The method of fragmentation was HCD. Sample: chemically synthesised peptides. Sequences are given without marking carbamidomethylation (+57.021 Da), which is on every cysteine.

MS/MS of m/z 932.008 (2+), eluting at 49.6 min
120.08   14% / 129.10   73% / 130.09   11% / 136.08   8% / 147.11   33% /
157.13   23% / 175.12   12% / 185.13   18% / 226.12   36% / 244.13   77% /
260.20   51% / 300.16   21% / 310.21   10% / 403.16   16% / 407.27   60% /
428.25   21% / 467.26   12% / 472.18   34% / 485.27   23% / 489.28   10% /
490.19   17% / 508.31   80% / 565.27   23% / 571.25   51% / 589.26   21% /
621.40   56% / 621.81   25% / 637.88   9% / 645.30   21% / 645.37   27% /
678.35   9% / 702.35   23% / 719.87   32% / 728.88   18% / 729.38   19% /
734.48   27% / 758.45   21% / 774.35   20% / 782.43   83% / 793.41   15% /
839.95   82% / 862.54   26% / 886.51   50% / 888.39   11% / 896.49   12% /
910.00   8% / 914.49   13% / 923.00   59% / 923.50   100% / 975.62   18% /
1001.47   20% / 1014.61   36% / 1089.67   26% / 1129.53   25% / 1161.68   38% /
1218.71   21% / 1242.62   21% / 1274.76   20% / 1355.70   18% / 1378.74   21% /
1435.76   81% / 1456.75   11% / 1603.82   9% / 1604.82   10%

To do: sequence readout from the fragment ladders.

The 2+ precursor ion, m/z 932.008, has neutral mass 1862.001 Da.

y series, read from the C-terminus, starting from water plus a proton (19.018):
y1 147.11: +128.09 = K
y2 260.20: +113.09 = L/I
y3 407.27: +147.07 = F
y4 508.31: +101.04 = T
y5 621.40: +113.09 = L/I
y6 734.48: +113.08 = L/I
y7 862.54: +128.06 = Q
y8 975.62: +113.08 = L/I
y9 1089.67: +114.05 = N
y10 1218.71: +129.04 = E
y11 1378.74: +160.03 = C(+57.02)
y12 1435.76: +57.02 = G
The last y ion falls 427.25 short of MH+, which corresponds to unidentified residues

b series | from N-terminus | start H+ (1.007):
b2 185.13: +184.12 = a mass that would fit A + L/I
b3 300.16: +115.03 = D
b4 428.25: +128.09 = K
b5 485.27: +57.02 = G
b6 645.30: +160.03 = C(+57.02)
b7 774.35: +129.05 = E
b8 888.39: +114.04 = N
b9 1001.47: +113.08 = L/I
b10 1129.53: +128.06 = Q
b11 1242.62: +113.09 = L/I
b12 1355.70: +113.08 = L/I
b13 1456.75: +101.05 = T
b14 1603.82: +147.07 = F
From the end of the b ladder to the whole peptide (MH+, less water): 241.18 = a mass that would fit K + L/I

These steps get as far as [184.12]DKGCENLQLLTFLK, leaving the gaps open. I and L are not distinguished.

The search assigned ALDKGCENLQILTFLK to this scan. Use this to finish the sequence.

184.12 Da is AL, whose residues add up to 184.121.
Total: 1861.997 Da calculated, 1862.001 Da from the precursor.

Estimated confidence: high
Ion assignments:
mz,ion
923.50,prec-NH3(2+)
782.43,y13(2+)
839.95,y14(2+)
1435.76,y12
508.31,y4
244.13,int DK
129.10,y1-H2O
407.27,y3
923.00,prec-H2O(2+)
621.40,y5
260.20,y2
147.11,y1
719.87,b13-H2O(2+)
734.48,y6
862.54,y7
1089.67,y9
621.81,b11(2+)
1129.53,b10
157.13,a2
565.27,b10(2+)
485.27,b5
300.16,b3
428.25,b4
645.30,b6
1242.62,b11
1378.74,y11
1218.71,y10
774.35,b7
1001.47,b9
729.38,b13(2+) M+1
1355.70,b12
975.62,y8
728.88,b13(2+)
185.13,b2
793.41,b14-H2O(2+)
120.08,imm(F)
467.26,b5-H2O
896.49,y15(2+)
130.09,y1-NH3
888.39,b8
1456.75,b13
1604.82,b14 M+1
678.35,b12(2+)
1603.82,b14